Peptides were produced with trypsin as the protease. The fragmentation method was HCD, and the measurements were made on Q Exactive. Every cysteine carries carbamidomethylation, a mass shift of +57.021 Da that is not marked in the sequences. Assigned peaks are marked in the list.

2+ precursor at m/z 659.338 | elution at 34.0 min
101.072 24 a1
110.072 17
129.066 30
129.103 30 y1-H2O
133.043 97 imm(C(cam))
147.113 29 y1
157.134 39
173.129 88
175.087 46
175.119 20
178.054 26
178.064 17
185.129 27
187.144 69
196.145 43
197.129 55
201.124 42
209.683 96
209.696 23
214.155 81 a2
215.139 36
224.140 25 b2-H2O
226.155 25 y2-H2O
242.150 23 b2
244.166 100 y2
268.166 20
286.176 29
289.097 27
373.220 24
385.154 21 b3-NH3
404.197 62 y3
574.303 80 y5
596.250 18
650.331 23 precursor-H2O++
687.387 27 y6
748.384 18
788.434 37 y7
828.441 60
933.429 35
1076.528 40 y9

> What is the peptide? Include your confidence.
{"QICQTIGLCPK": 0.99}